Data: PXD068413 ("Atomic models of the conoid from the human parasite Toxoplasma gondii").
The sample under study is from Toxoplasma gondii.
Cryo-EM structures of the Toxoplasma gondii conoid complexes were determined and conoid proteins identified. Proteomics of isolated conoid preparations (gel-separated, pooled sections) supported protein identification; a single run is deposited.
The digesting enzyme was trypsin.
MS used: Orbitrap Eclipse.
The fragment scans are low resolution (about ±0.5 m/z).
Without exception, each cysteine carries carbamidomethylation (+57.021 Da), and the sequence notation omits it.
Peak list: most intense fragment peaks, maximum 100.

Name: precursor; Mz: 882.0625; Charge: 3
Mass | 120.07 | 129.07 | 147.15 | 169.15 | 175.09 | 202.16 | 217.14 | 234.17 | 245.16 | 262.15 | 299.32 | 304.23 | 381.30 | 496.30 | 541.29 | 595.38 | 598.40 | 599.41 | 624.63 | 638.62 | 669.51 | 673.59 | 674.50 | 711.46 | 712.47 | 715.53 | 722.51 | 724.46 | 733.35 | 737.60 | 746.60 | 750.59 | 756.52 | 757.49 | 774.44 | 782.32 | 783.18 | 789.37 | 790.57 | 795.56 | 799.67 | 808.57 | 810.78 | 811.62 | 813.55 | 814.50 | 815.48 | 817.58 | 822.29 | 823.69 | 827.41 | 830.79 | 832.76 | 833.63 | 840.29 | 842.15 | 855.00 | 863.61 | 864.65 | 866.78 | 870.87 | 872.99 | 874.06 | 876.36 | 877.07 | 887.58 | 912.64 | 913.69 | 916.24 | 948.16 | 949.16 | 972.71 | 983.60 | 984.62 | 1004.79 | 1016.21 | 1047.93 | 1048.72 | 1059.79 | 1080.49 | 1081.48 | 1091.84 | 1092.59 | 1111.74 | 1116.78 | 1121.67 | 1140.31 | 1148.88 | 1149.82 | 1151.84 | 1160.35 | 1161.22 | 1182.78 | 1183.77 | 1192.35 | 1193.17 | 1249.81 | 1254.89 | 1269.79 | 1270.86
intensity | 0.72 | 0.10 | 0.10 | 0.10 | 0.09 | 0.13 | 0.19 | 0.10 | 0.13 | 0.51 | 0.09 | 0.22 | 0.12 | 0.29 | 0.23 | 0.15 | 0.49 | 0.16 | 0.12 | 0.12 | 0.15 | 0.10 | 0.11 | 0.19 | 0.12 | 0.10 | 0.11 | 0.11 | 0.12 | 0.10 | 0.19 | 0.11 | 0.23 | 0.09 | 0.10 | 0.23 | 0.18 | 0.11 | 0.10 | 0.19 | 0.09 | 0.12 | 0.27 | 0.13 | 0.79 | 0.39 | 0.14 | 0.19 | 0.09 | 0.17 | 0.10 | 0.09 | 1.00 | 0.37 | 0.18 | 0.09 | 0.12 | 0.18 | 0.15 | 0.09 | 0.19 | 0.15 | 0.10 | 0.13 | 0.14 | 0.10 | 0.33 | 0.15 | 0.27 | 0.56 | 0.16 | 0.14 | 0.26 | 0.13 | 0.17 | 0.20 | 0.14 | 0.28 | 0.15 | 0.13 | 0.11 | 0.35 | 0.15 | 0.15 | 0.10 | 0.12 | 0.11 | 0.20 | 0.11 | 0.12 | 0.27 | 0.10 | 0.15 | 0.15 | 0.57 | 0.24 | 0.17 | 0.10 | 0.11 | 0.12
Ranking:
* FNSNSSISEDAKDKSM(+15.99)YEVSFDK [firm, 99%]
Mods: oxidation on M16
Molecular formula: C112H170N28O44S
Error: +0.4 ppm
Backbone bonds with an ion: 12 of 22
Organism: Toxoplasma gondii
Precursor neutral mass: 2643.166 Da
Matched peaks:
| m/z | ion |
|---|---|
| 120.07 | immonium F |
| 147.15 | y1+ |
| 234.17 | a2+ |
| 245.16 | b2-NH3+ or y2-NH3+ |
| 262.15 | y2+ or b2+ |
| 496.30 | y4+ |
| 595.38 | y5+ |
| 724.46 | y6+ |
| 733.35 | b7-NH3+ |
| 782.32 | y13++ |
| 876.36 | p-H2O+++ |
| 887.58 | y7+ |
| 948.16 | y16++ |
| 1004.79 | y17++ |
| 1047.93 | y18++ |
| 1091.84 | y19++ |
| 1121.67 | y9+ |
| 1148.88 | y20++ |
| 1192.35 | y21++ or b21++ |